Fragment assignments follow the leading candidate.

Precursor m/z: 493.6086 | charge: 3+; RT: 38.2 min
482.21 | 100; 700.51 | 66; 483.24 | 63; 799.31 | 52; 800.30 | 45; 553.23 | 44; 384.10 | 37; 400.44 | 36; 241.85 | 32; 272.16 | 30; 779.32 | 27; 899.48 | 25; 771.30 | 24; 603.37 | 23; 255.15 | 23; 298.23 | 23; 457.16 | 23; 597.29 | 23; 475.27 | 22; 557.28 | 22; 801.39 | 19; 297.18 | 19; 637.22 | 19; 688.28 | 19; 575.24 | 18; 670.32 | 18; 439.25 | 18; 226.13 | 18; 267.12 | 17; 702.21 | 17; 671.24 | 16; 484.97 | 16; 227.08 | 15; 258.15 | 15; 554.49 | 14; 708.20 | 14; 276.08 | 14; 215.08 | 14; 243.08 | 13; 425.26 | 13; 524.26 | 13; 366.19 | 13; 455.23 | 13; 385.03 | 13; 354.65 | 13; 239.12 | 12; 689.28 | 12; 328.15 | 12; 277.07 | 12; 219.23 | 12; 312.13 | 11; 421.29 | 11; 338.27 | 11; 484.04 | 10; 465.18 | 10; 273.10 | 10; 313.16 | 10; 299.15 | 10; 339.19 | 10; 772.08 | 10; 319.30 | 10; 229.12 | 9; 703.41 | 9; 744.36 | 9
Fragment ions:
m/z 241.85: b(3) or y(4)++
m/z 272.16: y(2)
m/z 319.30: b(8)++
m/z 354.65: b(9)++
m/z 384.10: b(5)
m/z 465.18: b(6)-H2O or y(4)-NH3
m/z 482.21: y(4)
m/z 553.23: y(5)
m/z 637.22: b(8)
m/z 700.51: y(6)
m/z 708.20: b(9)
m/z 771.30: y(7)
m/z 779.32: b(10)
m/z 899.48: y(9)
Leading candidate: PGSAAVPGAAFAPIPR (prob. 0.99)
Modifications: none; Formula: C68H107N19O18; Mass error: -0.1 ppm; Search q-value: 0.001; Organism: Homo sapiens

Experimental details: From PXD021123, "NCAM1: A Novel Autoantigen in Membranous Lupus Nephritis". Origin (species): Homo sapiens. Digest: trypsin. For these measurements the instrument was Orbitrap Fusion Lumos and fragmentation was done by HCD. Fragment masses are of low resolution, good to about 0.5 m/z.